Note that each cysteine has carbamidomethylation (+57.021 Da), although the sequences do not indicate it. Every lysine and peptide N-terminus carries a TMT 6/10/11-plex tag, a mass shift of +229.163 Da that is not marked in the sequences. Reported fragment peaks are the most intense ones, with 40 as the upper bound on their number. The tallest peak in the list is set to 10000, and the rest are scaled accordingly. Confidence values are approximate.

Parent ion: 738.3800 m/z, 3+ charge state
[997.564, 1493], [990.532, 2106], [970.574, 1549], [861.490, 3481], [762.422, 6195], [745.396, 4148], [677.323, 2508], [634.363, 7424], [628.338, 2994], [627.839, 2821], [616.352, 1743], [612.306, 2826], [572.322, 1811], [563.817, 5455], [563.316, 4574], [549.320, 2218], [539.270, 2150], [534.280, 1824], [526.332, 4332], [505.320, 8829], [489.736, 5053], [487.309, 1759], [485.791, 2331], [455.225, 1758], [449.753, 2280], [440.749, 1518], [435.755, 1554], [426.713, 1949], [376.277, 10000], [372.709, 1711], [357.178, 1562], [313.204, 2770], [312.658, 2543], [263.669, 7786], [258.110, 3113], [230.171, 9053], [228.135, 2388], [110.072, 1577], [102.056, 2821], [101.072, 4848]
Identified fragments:
376.277 y1
505.320 y2
634.363 y3
762.422 y4
861.490 y5
990.532 y6
312.658 b3 2+
426.713 b5 2+
455.225 b6 2+
612.306 b9 2+
487.309 y2-H2O
616.352 y3-H2O
745.396 y4-NH3
372.709 y4-H2O 2+
526.332 b3-H3PO4
263.669 b3-H3PO4 2+
313.204 b4-H3PO4 2+
449.753 b7-H3PO4 2+
489.736 b7-H2O 2+
997.564 b8-H3PO4
539.270 b8-H2O 2+
563.316 b9-H3PO4 2+
627.839 b10-H3PO4 2+
228.135 int VQ
258.110 int QE
357.178 int VQE
101.072 Imm-Q
102.056 Imm-E
230.171 cleaved tag
563.817 b9-H3PO4 2+ isotope
628.338 b10-H3PO4 2+ isotope
Possible sequences:
- RGT(+79.97)VEGSVQEVQEEK	high
Modifications: phosphorylation on T3
Formula: C84[13C]8H156N23[15N]2O35P
Monoisotopic mass: 2212.1142 Da
Explained intensity: 88%
Bonds covered: 9 of 14
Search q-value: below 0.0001
Protein match: PHD finger protein 24 (Phf24, Q80TL4)
Protein's organism: Mus musculus
Stretches of unproven order: R1-T3, V4-E5, S7-Q9

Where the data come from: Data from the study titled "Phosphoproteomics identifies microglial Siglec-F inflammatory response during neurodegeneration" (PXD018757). The sample under study is from Mus musculus. Experimental condition: method: TMT labelled, phosphopeptide enrichment, LC-MS/MS. Digest: trypsin. Fragmentation by HCD.